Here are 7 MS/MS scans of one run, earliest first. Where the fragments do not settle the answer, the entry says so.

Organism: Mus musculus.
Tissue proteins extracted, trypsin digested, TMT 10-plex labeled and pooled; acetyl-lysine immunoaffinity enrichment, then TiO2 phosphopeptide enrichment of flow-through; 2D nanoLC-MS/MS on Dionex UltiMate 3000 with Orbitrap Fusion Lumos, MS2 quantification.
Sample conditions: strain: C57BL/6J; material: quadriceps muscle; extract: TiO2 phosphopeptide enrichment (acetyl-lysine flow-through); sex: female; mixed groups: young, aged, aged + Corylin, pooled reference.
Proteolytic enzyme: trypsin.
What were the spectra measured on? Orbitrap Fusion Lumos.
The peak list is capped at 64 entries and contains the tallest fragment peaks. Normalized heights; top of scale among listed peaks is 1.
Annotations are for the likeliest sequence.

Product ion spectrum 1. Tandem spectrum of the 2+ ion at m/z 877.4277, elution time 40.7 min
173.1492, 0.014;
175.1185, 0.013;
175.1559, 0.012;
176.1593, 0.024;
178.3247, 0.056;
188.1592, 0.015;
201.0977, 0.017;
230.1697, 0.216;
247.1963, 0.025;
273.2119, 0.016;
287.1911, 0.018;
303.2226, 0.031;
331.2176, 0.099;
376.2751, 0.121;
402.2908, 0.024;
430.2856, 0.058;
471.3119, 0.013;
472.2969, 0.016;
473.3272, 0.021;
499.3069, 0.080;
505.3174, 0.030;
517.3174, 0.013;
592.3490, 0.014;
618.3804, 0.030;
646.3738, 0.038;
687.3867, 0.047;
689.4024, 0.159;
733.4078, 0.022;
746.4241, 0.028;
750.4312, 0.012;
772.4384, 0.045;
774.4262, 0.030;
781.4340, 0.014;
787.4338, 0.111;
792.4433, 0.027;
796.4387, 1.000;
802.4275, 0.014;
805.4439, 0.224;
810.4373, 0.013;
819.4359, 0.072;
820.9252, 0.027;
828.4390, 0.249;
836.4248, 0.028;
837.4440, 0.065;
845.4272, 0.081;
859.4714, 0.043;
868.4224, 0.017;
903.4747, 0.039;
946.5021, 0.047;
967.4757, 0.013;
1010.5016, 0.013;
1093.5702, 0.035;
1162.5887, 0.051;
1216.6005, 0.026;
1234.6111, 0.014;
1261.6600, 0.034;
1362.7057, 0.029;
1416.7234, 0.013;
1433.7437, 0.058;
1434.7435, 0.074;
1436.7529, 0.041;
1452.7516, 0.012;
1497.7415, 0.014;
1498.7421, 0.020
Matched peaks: p-H3PO4++ at 828.4390 | intact tag at 230.1697 | y4 at 689.4024 | y1 at 376.2751 | b1 at 331.2176 | p-CH4SO++ at 845.4272 | b3-H3PO4 at 499.3069 | b2 at 430.2856 | y7-CH4SO at 946.5021 | y5-CH4SO at 772.4384 | y6-CH4SO at 859.4714 | b4-H3PO4 at 646.3738 | y8-CH4SO at 1093.5702 | a1 at 303.2226 | y2 at 505.3174 | a2 at 402.2908 | b5-H3PO4 at 733.4078 | p-H2O++ at 868.4224 | y3 at 592.3490 | b7-H3PO4 at 967.4757 | y7 at 1010.5016
Match: (+229.16)-TVS(+79.97)FSSM(+15.99)PSEK(+229.16) (likely, 70%) or (+229.16)-TVSFS(+79.97)SM(+15.99)PSEK(+229.16) (long shot, 25%) or (+229.16)-TVSFSS(+79.97)M(+15.99)PSEK(+229.16) (long shot, 5%)
Protein: Inactive phospholipase C-like protein 1 (Plcl1, Q3USB7)

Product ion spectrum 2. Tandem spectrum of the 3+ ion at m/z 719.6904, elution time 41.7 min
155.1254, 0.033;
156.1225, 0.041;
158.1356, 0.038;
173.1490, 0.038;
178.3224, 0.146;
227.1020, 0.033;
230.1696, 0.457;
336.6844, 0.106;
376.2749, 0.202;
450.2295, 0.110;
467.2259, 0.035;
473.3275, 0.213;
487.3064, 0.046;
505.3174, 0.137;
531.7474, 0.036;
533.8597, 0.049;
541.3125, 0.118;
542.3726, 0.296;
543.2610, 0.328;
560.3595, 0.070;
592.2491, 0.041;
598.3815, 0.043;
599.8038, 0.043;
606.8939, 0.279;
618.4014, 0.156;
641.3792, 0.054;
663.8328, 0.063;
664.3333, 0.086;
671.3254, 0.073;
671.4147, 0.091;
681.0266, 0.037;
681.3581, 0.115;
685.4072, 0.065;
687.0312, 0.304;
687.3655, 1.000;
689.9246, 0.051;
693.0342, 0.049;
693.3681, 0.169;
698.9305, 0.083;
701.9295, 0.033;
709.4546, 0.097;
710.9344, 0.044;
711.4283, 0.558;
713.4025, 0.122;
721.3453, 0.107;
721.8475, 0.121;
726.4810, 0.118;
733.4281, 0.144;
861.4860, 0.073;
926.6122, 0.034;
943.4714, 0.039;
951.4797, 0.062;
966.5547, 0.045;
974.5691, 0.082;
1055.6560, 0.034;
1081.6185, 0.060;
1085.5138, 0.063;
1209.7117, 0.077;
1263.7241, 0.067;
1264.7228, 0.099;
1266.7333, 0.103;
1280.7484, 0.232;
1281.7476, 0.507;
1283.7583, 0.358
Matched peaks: intact tag at 230.1696 | b10-H3PO4++ at 543.2610 | p-H3PO4+++ at 687.0312 | y1 at 376.2749 | y3 at 618.4014 | y4 at 733.4281 | y2 at 505.3174 | b13-H3PO4++ 13C at 721.8475 | b8-H3PO4++ at 450.2295 | b13-H3PO4++ at 721.3453 | b5++ at 336.6844 | b12-H3PO4++ 13C at 664.3333 | y6 at 974.5691 | y5 at 861.4860 | b12-H3PO4++ at 663.8328 | b10-H3PO4 at 1085.5138 | y2-H2O at 487.3064 | b11-H3PO4++ at 599.8038 | b10++ at 592.2491
Match: (+229.16)-GGRGDTGS(+79.97)ADIQDLEK(+229.16) (likely, 65%) or (+229.16)-GGRGDT(+79.97)GSADIQDLEK(+229.16) (long shot, 30%)
Protein: Signal recognition particle receptor subunit beta (Srprb, P47758)

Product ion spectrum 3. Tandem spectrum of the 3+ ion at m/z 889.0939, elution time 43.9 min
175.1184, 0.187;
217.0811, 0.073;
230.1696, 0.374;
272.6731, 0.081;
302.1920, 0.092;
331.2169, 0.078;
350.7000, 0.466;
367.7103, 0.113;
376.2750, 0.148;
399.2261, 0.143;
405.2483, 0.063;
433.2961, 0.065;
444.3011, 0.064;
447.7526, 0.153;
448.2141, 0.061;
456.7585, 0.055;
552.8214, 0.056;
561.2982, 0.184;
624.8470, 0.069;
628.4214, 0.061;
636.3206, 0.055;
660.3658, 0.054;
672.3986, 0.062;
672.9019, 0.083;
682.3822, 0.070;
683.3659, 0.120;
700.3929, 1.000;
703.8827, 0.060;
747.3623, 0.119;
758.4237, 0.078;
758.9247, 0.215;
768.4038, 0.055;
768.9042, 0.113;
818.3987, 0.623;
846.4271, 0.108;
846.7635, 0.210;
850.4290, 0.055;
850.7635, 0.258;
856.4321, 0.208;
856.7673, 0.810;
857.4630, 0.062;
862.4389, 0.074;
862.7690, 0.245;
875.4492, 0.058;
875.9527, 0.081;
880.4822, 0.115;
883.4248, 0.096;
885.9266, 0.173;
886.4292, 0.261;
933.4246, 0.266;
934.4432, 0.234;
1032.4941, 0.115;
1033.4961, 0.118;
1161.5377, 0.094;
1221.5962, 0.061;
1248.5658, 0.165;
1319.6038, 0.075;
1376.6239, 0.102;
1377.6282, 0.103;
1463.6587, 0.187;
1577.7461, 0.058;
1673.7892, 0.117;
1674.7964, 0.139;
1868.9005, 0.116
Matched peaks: b5-H3PO4 at 700.3929 | y8 at 818.3987 | b5-H3PO4++ at 350.7000 | intact tag at 230.1696 | y9 at 933.4246 | y18++ 13C at 886.4292 | p-H3PO4+++ at 856.4321 | y1 at 175.1184 | y15 at 1463.6587 | y5 at 561.2982 | y18++ at 885.9266 | y12 at 1248.5658 | b7-H3PO4++ at 447.7526 | b6-H3PO4++ at 399.2261 | y17 13C at 1674.7964 | y7 at 747.3623 | y10 13C at 1033.4961 | y17 at 1673.7892 | y10 at 1032.4941 | y14 13C at 1377.6282 | y14 at 1376.6239 | y11 at 1161.5377 | b3++ at 272.6731 | b16-H3PO4++ 13C at 875.9527 | y13 at 1319.6038 | int. SE at 217.0811 | b11-H3PO4++ at 624.8470 | int. PPPL at 405.2483 | y4 at 448.2141 | b13-H3PO4++ at 703.8827 | b16-H3PO4++ at 875.4492 | b9-H3PO4++ at 552.8214 | b10-H2O++ at 636.3206 | b14-H3PO4++ at 768.4038 | b12-H3PO4++ at 660.3658
Match: (+229.16)-SARSS(+79.97)PPPLSGASEVDAGELGSER (very likely, 85%) or (+229.16)-SARS(+79.97)SPPPLSGASEVDAGELGSER (long shot, 10%)
Modified residues: a TMT 6/10/11-plex tag on the N-terminus and phosphorylation on S5
Elemental formula: C104[13C]4H179N31[15N]O44P
Precursor mass error: +0.1 ppm
Protein: Protein C-mannosyl-transferase DPY19L1 (Dpy19l1, A6X919)
Residues whose order the peaks leave open: S1-R3, S4-P6, P8-L9, G18-E19, G21-E23

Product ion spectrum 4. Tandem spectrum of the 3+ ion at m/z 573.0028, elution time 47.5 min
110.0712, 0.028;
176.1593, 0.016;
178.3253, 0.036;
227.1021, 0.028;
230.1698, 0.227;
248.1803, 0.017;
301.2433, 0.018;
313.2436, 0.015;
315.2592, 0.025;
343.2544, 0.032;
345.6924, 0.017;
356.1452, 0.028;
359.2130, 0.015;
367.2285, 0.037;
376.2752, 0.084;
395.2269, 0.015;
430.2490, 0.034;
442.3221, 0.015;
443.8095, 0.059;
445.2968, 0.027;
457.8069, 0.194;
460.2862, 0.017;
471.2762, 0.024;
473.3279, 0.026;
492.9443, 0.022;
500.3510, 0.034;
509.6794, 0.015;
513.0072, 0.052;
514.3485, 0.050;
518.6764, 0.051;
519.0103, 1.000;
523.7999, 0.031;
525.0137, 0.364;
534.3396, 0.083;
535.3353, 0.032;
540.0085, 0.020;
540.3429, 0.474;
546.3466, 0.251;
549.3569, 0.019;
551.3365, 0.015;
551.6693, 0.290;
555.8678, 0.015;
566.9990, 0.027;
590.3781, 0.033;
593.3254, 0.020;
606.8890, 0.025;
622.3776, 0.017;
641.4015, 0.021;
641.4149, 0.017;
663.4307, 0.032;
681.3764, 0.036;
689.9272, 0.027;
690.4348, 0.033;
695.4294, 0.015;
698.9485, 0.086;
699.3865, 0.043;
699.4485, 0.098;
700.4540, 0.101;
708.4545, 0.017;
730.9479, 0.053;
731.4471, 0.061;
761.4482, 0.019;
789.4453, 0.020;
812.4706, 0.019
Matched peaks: p-H3PO4+++ at 540.3429 | p-CH4SO+++ at 551.6693 | intact tag at 230.1698 | b4++ at 457.8069 | y1 at 376.2752 | b5++ at 514.3485 | b1 at 343.2544 | p-H2O+++ at 566.9990 | y2-H3PO4 at 445.2968 | a1 at 315.2592 | b7-H3PO4++ at 622.3776 | b2 at 442.3221
Match: (+229.16)-IVK(+229.16)DLM(+15.99)S(+79.97)K(+229.16) (near certain, 99%)
Modified residues: a TMT 6/10/11-plex tag on the N-terminus, a TMT 6/10/11-plex tag on K3, oxidation on M6, phosphorylation on S7 and a TMT 6/10/11-plex tag on K8
Elemental formula: C65[13C]12H137N13[15N]3O22PS
Precursor mass error: +0.0 ppm
Residues whose order the peaks leave open: K3-D4, M6-S7

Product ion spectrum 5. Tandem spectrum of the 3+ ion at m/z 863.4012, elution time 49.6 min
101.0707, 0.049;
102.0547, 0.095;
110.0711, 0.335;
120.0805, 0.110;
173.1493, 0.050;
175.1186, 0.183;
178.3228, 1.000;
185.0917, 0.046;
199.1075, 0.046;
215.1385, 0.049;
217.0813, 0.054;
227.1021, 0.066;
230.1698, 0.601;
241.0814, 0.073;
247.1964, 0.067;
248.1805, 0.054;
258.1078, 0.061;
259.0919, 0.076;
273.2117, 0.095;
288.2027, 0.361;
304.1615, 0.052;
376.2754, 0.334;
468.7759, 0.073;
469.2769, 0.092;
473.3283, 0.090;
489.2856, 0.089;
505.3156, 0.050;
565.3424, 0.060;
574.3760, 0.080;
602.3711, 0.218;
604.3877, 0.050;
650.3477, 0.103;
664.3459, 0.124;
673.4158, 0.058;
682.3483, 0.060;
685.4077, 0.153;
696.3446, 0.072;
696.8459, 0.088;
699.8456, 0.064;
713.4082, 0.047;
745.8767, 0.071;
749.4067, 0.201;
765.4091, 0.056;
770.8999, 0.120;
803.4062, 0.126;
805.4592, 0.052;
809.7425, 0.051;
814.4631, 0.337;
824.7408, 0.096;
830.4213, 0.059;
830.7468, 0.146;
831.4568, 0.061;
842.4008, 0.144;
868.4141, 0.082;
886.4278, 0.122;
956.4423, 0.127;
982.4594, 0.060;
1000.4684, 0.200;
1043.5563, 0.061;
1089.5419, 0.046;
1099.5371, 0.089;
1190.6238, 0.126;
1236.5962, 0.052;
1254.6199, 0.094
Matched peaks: intact tag at 230.1698 | y2 at 288.2027 | H immonium at 110.0711 | b4 at 602.3711 | b5 at 749.4067 | y9-H3PO4 at 1000.4684 | y1 at 175.1186 | b5-CH4SO at 685.4077 | p-H3PO4+++ at 830.7468 | b10-CH4SO at 1190.6238 | y8-H3PO4 at 886.4278 | F immonium at 120.0805 | E immonium at 102.0547 | a1 at 273.2117 | b10 at 1254.6199 | b3 at 489.2856 | y10-H3PO4 at 1099.5371 | b11++ 13C at 696.8459 | a4 at 574.3760 | b11++ at 696.3446 | b12++ at 745.8767 | b9-CH4SO at 1043.5563 | b9-H2O at 1089.5419
Match: (+229.16)-ASTIM(+15.99)PSSSFHVNPTSS(+79.97)EDLR (long shot, 35%) or (+229.16)-ASTIM(+15.99)PSSSFHVNPTS(+79.97)SEDLR (long shot, 35%) or (+229.16)-ASTIM(+15.99)PSSSFHVNPT(+79.97)SSEDLR (long shot, 20%)
Protein: Rab11 family-interacting protein 2 (Rab11fip2, G3XA57)

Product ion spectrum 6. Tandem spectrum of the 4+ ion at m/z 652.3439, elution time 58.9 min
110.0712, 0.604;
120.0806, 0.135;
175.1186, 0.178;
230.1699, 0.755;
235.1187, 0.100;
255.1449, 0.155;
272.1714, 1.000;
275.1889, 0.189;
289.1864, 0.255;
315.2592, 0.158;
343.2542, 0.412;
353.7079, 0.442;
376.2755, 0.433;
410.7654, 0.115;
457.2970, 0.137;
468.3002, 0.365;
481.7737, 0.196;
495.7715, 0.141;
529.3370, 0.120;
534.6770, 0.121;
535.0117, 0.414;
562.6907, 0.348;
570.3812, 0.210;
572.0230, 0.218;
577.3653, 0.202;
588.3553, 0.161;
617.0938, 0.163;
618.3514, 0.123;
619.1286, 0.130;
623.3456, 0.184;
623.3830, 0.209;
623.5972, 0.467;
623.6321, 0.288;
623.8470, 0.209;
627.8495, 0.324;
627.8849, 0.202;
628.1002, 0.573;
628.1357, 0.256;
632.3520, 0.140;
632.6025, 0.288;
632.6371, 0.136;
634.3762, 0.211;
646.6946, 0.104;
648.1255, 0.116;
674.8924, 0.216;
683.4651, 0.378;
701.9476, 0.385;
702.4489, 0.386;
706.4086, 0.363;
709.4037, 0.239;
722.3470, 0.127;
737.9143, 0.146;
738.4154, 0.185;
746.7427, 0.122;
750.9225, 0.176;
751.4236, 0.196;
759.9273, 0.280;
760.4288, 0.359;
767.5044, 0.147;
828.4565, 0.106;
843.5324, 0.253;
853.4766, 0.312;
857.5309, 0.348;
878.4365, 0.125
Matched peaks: y2 at 272.1714 | intact tag at 230.1699 | H immonium at 110.0712 | p-H3PO4++++ 13C at 628.1002 | b4++ at 353.7079 | b1 at 343.2542 | b4 at 706.4086 | y12-H3PO4++ 13C at 760.4288 | p-H3PO4++++ at 627.8495 | b5 at 853.4766 | y12-H3PO4++ at 759.9273 | b3++ at 289.1864 | y11-H3PO4++ at 709.4037 | y10++ at 674.8924 | b3 at 577.3653 | y1 at 175.1186 | a1 at 315.2592 | y2-NH3 at 255.1449 | b6++ at 495.7715 | F immonium at 120.0806 | y6 at 722.3470 | y8 at 878.4365 | y9++ at 618.3514 | y13-H3PO4++ at 828.4565
Match: (+229.16)-IPHEFHTS(+79.97)IK(+229.16)GVFSSEPR (very likely, 90%) or (+229.16)-IPHEFHT(+79.97)SIK(+229.16)GVFSSEPR (long shot, 10%)
Modified residues: a TMT 6/10/11-plex tag on the N-terminus, phosphorylation on S8 and a TMT 6/10/11-plex tag on K10
Elemental formula: C110[13C]8H183N28[15N]2O34P
Precursor mass error: +0.2 ppm
Protein: Synemin (Synm, Q70IV5)
Residues whose order the peaks leave open: P2-H3, T7-S8, G11-V12, F13-E16

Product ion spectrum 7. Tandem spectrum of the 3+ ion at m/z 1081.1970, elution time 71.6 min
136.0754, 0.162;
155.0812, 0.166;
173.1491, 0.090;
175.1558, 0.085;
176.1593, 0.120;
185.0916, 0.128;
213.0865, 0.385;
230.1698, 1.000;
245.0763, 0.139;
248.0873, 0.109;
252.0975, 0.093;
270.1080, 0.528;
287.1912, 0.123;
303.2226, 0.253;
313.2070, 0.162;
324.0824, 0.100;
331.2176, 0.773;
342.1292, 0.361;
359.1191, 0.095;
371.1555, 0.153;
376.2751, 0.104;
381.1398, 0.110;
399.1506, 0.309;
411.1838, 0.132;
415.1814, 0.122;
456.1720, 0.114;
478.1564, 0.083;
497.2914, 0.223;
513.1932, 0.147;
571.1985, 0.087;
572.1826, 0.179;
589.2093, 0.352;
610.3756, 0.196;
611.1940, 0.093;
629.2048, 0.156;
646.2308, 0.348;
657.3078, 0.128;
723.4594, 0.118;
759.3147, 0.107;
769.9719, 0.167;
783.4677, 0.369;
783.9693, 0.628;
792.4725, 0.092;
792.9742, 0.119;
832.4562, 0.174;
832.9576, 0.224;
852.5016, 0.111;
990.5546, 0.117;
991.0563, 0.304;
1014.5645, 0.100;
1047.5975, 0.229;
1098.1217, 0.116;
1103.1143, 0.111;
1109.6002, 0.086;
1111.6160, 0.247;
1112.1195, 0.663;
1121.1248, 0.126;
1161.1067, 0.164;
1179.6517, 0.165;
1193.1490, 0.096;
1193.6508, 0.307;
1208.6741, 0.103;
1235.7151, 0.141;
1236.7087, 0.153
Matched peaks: intact tag at 230.1698 | b10-H3PO4++ 13C at 783.9693 | int. GPD at 270.1080 | b10-H3PO4++ at 783.4677 | int. PDE at 342.1292 | y5 at 589.2093 | y6 at 646.2308 | int. GPDE at 399.1506 | b16-H3PO4++ at 1111.6160 | b10++ 13C at 832.9576 | b3-H3PO4 at 497.2914 | b4-H3PO4 at 610.3756 | y5-NH3 at 572.1826 | b10++ at 832.4562 | Y immonium at 136.0754 | y6-NH3 at 629.2048 | b1 at 411.1838 | int. PSTELE at 657.3078 | int. PSTE at 415.1814 | b5-H3PO4 at 723.4594 | b14-H3PO4++ at 990.5546 | int. PDEN at 456.1720 | b6-H3PO4 at 852.5016 | y2 at 248.0873 | y7 at 759.3147 | b9-H3PO4 at 1208.6741 | b17-H3PO4++ at 1193.1490 | y3-H2O at 359.1191 | y5-H2O at 571.1985 | b8-H3PO4 at 1109.6002
Match: (+229.16)-T(+79.97)PSLLEQEVK(+229.16)PSTELEYLGPDEND (likely, 70%) or (+229.16)-TPS(+79.97)LLEQEVK(+229.16)PSTELEYLGPDEND (long shot, 30%)
Protein: Solute carrier family 2, facilitated glucose transporter member 4 (Slc2a4, P14142)